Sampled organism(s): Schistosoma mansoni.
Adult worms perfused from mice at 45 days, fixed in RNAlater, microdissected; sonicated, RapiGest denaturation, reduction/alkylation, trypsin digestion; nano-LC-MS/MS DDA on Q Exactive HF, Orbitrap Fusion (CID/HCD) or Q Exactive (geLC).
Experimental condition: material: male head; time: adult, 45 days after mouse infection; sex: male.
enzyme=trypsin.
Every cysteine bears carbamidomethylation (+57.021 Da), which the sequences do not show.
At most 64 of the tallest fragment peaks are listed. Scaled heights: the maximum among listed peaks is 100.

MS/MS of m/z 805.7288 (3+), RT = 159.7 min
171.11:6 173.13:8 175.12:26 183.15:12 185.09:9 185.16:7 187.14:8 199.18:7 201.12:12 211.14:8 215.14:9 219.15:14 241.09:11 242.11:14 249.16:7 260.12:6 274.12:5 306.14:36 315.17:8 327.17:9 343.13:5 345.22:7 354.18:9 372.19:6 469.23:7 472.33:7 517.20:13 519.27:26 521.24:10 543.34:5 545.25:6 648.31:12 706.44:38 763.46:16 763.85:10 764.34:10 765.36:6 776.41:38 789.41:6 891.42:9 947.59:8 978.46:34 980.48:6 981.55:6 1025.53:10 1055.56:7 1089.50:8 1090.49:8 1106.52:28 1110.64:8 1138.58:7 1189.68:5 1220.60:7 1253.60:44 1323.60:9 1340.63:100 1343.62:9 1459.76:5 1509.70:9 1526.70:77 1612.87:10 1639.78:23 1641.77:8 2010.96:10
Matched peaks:
ion	m/z
y1 +R	175.12
y4 +GWT	519.27
y5 +E	648.31
y7 +DK	891.42
y8 +S	978.46
y9 +Q	1106.52
y10 +F	1253.60
y11 +S	1340.63
y12 +W	1526.70
y12^2	763.85
y17	2010.96
b3 +TGF	306.14
b8	776.41
b15	1639.78
y9-17	1089.50
y9-17^2	545.25
y11-17	1323.60
y12-17	1509.70
internal-SL-28	173.13
internal-SL	201.12
internal-WS	274.12
internal-NSL	315.17
internal-GNSL	372.19
Candidate sequences:
#1 TGFVGNSLLWSFQSDKEGWTR (confidence 0.99)
Elemental formula: C110H159N29O33 | Monoisotopic mass: 2414.1655 Da | Precursor error: -0.4 ppm | Share of listed intensity explained: 59% | Bond coverage: 13 of 20 | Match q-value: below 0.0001